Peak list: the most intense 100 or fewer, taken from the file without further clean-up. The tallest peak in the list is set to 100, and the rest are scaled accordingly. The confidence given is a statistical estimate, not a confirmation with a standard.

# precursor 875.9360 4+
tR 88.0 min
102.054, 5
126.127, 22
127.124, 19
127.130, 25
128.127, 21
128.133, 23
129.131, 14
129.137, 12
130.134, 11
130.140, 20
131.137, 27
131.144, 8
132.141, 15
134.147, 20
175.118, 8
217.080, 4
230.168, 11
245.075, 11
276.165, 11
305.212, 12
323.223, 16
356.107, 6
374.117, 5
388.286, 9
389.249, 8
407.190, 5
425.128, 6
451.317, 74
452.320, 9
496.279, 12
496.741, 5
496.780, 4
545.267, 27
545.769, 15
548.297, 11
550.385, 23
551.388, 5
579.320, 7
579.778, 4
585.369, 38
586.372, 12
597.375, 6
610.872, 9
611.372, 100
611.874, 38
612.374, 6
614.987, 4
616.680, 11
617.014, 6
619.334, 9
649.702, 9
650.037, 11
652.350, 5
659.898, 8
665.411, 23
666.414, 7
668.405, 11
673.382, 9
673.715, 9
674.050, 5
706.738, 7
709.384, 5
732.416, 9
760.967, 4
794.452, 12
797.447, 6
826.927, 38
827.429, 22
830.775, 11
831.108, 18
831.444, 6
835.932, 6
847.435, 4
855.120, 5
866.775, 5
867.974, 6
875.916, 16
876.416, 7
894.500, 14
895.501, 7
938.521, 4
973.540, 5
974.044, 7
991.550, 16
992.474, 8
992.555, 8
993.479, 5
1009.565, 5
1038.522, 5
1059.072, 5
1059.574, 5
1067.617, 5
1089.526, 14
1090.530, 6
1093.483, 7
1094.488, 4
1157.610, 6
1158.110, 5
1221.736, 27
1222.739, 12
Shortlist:
  [TMTpro]-QDAIGK[TMTpro]PPPSSTSAGNQS[Phospho]PPET[Phospho]PVLTR, 80%
  [TMTpro]-QDAIGK[TMTpro]PPPSST[Phospho]SAGNQSPPET[Phospho]PVLTR, 10%
  [TMTpro]-QDAIGK[TMTpro]PPPSS[Phospho]TSAGNQSPPET[Phospho]PVLTR, 5%
Same sequence; the site is what is uncertain.
Measured neutral mass: 3499.715 Da
Fragment assignments, assuming the first:
  611.37 b6 2+
  585.37 y5
  611.87 b6 2+ iso1
  131.14 reporter
  1221.74 b6
  545.27 y9 2+
  127.13 reporter
  128.13 reporter
  126.13 reporter
  128.13 reporter
  130.14 reporter
  134.15 reporter
  127.12 reporter
  991.55 y9-H3PO4
  545.77 y9 2+ iso1
  132.14 reporter
  894.50 b12 2+
  129.13 reporter
  1089.53 y9
  496.28 y9-H3PO4 2+
  129.14 reporter
  305.21 whole tag
  1222.74 b6 iso1
  586.37 y5 iso1
  668.41 y6-H3PO4
  130.13 reporter
  276.17 y2
  548.30 b2
  619.33 b3
  732.42 b4
  131.14 reporter
  992.47 y8
  389.25 y3
  659.90 b7 2+
  992.56 y9-H3PO4 iso1
  175.12 y1
  974.04 b14 2+ iso1
  1090.53 y9 iso1
  612.37 b6 2+ iso2
  797.45 y7-H3PO4
  1157.61 b18-H3PO4 2+
  1059.07 b16 2+
  1158.11 b18-H3PO4 2+ iso1
  102.05 imm. E
  1059.57 b16 2+ iso1
  993.48 y8 iso1
  496.74 y8 2+
  973.54 b14 2+
  496.78 y9-H3PO4 2+ iso1
  579.78 y10-H3PO4 2+

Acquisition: Conditions of this sample: fraction: 7. The proteins underwent trypsin digestion. Method used for fragmentation: HCD.